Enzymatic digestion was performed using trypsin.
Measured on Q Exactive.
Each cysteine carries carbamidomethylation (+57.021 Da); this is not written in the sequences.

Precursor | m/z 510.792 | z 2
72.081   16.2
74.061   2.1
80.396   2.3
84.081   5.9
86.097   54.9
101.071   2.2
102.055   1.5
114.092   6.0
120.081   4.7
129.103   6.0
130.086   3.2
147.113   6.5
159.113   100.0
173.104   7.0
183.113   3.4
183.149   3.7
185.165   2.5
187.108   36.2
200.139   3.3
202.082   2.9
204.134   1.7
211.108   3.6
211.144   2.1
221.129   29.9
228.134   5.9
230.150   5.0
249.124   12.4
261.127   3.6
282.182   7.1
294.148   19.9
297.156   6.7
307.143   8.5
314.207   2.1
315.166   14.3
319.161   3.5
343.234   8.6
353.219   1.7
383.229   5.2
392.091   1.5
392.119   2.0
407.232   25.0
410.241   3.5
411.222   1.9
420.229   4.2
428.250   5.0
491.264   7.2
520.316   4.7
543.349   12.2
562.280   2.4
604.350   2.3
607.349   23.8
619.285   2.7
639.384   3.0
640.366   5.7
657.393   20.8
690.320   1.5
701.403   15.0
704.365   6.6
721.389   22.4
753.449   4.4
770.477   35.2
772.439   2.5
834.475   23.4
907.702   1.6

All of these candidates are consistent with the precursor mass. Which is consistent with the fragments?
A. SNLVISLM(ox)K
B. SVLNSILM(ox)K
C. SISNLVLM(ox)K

B fits best. In terms of matched b and y ions, the counts are 6 for A, 8 for B and 3 for C.

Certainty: confident
Fragment annotation:
- a2, 159.11
- imm. L/I, 86.10
- b2, 187.11
- y7-CH4SO, 770.48
- y3, 407.23
- y5, 607.35
- y7, 834.48
- y6, 721.39
- y6-CH4SO, 657.39
- y2, 294.15
- imm. V, 72.08
- int(LNS), 315.17
- y5-CH4SO, 543.35
- y3-CH4SO, 343.23
- b3-H2O, 282.18
- int(LNS-H2O), 297.16
- y6-NH3, 704.37
- y1, 147.11
- y1-H2O, 129.10
- imm. K-NH3, 84.08
- int(LN), 228.13
- y2-CH4SO, 230.15
- int(LNSI), 428.25
- y4, 520.32
- int(LM(ox)), 261.13
- int(LN-CO), 200.14
- y1-NH3, 130.09
- int(NS), 202.08
- int(SIL), 314.21